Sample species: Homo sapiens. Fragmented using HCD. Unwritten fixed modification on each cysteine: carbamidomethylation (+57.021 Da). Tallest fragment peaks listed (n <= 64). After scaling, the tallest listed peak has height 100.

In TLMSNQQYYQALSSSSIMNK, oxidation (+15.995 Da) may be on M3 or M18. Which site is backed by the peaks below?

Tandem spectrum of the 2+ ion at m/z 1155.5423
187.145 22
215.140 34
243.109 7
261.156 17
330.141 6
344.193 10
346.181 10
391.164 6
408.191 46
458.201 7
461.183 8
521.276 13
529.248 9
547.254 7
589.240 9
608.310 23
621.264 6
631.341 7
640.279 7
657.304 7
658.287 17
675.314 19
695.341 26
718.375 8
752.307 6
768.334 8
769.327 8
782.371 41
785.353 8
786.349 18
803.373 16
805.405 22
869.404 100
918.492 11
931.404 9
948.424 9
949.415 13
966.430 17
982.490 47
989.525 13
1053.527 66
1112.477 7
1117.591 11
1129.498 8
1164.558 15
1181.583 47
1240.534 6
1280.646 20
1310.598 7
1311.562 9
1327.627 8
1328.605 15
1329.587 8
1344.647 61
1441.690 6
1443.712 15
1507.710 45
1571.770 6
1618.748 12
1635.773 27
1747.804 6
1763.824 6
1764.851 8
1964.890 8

site: M18 | peptide: TLMSNQQYYQALSSSSIM[Oxidation]NK. The modification must be on M18, not on M3, to fit y8 at 869.404, y10 at 1053.527 and y12 at 1344.647.

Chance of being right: 0.99
Marked peaks:
y2 261.156
y3 408.191
y4 521.276
y5 608.310
y6 695.341
y7 782.371
y8 869.404
y9 982.490
y10 1053.527
y11 1181.583
y12 1344.647
y13 1507.710
y14 1635.773
y15 1763.824
y17 1964.890
b2 215.140
b3 346.181
b5 547.254
b6 675.314
b7 803.373
b8 966.430
b9 1129.498
b11 1328.605
b12 1441.690
y3-CH4SO 344.193
y3-NH3 391.164
y6-CH4SO 631.341
y7-CH4SO 718.375
y8-CH4SO 805.405
y9-CH4SO 918.492
y10-CH4SO 989.525
y11-CH4SO 1117.591
y11-NH3 1164.558
y12-CH4SO 1280.646
y12-NH3 1327.627
y13-CH4SO 1443.712
y14-CH4SO 1571.770
y14-NH3 1618.748
b5-H2O 529.248
b6-H2O 657.304
b6-NH3 658.287
b7-H2O 785.353
b7-NH3 786.349
b8-H2O 948.424
b8-NH3 949.415
b9-NH3 1112.477
b10-NH3 1240.534
b11-H2O 1310.598
b11-NH3 1311.562
a2 187.145
internal-NQ 243.109
internal-SNQ 330.141
internal-SNQQ 458.201
internal-MSNQ 461.183